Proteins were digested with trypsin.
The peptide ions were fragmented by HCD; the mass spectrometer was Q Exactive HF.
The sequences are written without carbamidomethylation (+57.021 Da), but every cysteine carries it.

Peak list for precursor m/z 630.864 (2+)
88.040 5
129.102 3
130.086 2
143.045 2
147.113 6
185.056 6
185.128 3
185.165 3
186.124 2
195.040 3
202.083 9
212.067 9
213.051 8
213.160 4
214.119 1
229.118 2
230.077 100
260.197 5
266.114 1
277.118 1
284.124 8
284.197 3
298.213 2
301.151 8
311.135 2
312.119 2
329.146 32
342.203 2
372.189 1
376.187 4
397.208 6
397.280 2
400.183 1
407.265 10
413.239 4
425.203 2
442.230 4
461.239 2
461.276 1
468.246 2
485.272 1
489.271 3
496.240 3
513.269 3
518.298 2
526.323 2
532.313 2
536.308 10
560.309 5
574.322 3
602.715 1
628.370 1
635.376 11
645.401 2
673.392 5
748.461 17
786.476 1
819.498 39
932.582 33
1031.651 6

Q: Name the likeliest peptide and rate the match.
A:
* DNVLALVEFLK [99%]

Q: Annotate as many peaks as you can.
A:
a1	88.040
y1-H2O	129.102
y1-NH3	130.086
y1	147.113
int LA	185.128
int VL-CO	185.165
int NV-CO	186.124
a2	202.083
b2-H2O	212.067
b2-NH3	213.051
int VL	213.160
int NV	214.119
int VE	229.118
b2	230.077
y2	260.197
int EF	277.118
int VLA	284.197
int LAL	298.213
a3	301.151
b3-H2O	311.135
b3-NH3	312.119
b3	329.146
int LVE	342.203
int VEF	376.187
int VLAL	397.280
y3	407.265
int ALVE	413.239
b4-NH3	425.203
b4	442.230
a5	485.272
int LVEF	489.271
b5-NH3	496.240
b5	513.269
y4-H2O	518.298
y4	536.308
y5	635.376
y6	748.461
y7	819.498
y8	932.582
y9	1031.651

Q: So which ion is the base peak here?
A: The ion at m/z 230.077 is b2, corresponding to the first 2 residues (DN), charge 1+.

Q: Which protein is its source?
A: Photosystem II extrinsic protein V (psbV, Q55013), residues 92 to 102.

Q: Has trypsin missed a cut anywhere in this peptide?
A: No, none.

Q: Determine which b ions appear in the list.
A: b2, b3, b4 and b5.